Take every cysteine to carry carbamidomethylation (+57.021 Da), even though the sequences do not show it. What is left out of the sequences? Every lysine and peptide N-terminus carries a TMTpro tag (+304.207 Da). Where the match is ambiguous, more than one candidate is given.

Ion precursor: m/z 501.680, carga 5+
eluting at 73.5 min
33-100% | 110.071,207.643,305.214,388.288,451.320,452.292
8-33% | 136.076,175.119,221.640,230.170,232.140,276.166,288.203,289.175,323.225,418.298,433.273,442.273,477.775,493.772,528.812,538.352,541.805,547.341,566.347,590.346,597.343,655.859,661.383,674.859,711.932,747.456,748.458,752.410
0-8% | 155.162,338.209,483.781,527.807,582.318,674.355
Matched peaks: 175.119 y1 | 276.166 y2 | 483.781 y5++ | 433.273 b1 | 477.775 b5++ | 541.805 b6++ | 655.859 b8++ | 110.071 imm(H) | 305.214 tag ion
Rank 1: QHLRDQLDEVEKETR
Confidence: secure, 99%
Runners-up: -
Modifications: only the fixed ones | Elemental formula: C94[13C]14H180N28[15N]4O35 | Residues the ladder does not order: H2-D5, L7-D8, E9-V10, E11-E13

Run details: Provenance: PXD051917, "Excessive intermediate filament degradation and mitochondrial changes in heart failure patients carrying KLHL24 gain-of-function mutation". The analysed material came from Homo sapiens. Proteins were subjected to digestion with trypsin. Tandem mass spectra were obtained on Orbitrap Exploris 480 by means of HCD fragmentation.